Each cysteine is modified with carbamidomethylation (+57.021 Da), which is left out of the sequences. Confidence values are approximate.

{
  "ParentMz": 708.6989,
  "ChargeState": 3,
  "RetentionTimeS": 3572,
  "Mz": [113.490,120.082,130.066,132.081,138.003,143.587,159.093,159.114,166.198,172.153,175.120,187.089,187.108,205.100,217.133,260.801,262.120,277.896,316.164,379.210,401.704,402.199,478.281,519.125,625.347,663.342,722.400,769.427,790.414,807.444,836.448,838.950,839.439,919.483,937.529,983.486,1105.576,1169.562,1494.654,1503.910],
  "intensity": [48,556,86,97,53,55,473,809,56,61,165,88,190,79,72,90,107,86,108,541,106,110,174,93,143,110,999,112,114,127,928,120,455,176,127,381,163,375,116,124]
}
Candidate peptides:
#1 SVFGGPPSLLWM[+15.9949]NPFVGFR 99%
Chemical formula: C102H146N24O24S | Bonds covered: 11 of 18 | Protein match: Palmitoyltransferase ZDHHC7 (ZDHHC7, Q9NXF8) | Location: 273-291 | Observed mass: 2123.075 Da | Order not fixed by the main ion series: S1-V2, F3-G5, P7-L10, G17-F18
Fragment ions: y1 (175.120), y3 (379.210), y4 (478.281), y5 (625.347), y6 (722.400), y7 (836.448), y8 (983.486), y9 (1169.562), y13^2+ (790.414), y14^2+ (838.950), b2 (187.108), y8-CH4SO (919.483), b3-H2O (316.164), b10-H2O (937.529), a2 (159.114), internal FG (205.100), internal FGG (262.120), imm(F) (120.082), imm(W) (159.093)

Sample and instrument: Sample species: Homo sapiens. Digest: trypsin. Fragmentation: HCD.